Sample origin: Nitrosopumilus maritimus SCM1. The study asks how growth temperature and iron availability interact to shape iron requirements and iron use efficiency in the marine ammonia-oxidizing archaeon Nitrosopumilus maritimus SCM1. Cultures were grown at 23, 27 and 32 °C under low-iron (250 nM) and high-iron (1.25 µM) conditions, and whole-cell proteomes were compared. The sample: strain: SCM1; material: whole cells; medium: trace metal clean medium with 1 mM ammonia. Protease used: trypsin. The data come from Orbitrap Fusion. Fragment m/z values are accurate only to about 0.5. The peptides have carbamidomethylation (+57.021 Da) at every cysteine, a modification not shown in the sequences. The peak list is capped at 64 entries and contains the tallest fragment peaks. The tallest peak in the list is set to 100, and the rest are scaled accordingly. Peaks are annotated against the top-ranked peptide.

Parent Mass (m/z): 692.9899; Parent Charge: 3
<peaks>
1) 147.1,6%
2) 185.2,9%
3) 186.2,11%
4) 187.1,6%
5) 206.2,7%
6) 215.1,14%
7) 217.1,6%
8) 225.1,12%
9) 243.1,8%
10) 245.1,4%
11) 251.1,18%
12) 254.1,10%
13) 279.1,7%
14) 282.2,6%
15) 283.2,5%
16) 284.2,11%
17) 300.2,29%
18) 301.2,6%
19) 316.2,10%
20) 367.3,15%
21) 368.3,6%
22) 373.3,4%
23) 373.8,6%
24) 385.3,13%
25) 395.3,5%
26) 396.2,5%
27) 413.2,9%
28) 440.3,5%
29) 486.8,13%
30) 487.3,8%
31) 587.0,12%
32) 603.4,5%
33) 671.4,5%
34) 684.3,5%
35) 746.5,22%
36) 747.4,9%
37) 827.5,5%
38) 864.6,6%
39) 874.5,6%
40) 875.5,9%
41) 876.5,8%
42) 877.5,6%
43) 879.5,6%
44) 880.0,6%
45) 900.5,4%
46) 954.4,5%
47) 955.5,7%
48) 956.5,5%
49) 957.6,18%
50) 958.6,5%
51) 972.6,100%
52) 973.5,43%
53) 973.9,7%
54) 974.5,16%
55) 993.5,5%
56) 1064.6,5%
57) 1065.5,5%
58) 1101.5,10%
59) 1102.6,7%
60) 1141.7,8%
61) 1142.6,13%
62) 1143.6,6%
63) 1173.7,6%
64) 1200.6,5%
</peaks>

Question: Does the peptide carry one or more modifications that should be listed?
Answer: No, nothing to report.

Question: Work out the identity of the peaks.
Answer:
251.1: a2
284.2: y2
279.1: b2
864.6: y7
147.1: y1
603.4: y5
993.5: y8
1064.6: y9
440.3: y4

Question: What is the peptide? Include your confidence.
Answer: MFTFTQEQAENFYGVHK (almost certain)